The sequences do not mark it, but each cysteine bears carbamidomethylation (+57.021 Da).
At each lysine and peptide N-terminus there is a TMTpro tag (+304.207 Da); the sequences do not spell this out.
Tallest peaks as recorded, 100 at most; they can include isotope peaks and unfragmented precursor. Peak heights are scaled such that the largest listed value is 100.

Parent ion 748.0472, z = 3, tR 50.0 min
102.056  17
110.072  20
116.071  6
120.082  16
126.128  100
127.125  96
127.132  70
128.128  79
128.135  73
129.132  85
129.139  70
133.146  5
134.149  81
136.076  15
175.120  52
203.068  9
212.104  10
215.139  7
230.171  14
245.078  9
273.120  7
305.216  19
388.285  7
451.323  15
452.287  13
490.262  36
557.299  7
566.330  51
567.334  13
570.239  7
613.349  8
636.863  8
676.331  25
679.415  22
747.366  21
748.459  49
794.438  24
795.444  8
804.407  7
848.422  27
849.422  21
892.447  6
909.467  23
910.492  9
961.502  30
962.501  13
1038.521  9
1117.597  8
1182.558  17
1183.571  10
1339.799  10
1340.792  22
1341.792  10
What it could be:
1) FNIDDESGVITAADSLDR, 99%
PTMs: only the fixed ones | Chemical formula: C89[13C]7H153N23[15N]2O36 | Monoisotopic mass: 2241.1086 Da | Intensity explained: 83% | Cleavages seen: 13 of 17 | Protein: Protocadherin Fat 3 (Fat3, Q8BNA6) | Stretches of unproven order: T11-A12, A13-D14, S15-D17
Fragment annotation:
* 102.056 = imm. E
* 120.082 = imm. F
* 126.128 = reporter
* 127.125 = reporter
* 127.132 = reporter
* 128.128 = reporter
* 128.135 = reporter
* 129.132 = reporter
* 129.139 = reporter
* 133.146 = reporter
* 134.149 = reporter
* 175.120 = y1
* 203.068 = int. DS
* 215.139 = int. IT
* 245.078 = int. DE
* 273.120 = y2-NH3
* 305.216 = cleaved tag
* 452.287 = b1
* 490.262 = y4
* 566.330 = b2
* 567.334 = b2 M+1
* 676.331 = y6
* 679.415 = b3
* 794.438 = b4
* 795.444 = b4 M+1
* 848.422 = y8
* 849.422 = y8 M+1
* 892.447 = b5-NH3
* 909.467 = b5
* 961.502 = y9
* 962.501 = y9 M+1
* 1038.521 = b6
* 1117.597 = y11
* 1182.558 = b8
* 1183.571 = b8 M+1

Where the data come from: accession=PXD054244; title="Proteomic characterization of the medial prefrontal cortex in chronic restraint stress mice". In terms of species, the sample is from Mus musculus. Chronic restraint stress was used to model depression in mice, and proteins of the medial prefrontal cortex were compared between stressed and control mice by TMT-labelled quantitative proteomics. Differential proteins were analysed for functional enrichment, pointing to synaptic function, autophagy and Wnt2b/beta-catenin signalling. The sample: material: medial prefrontal cortex. For digestion, trypsin was used. The measurements were made on Orbitrap Fusion Lumos.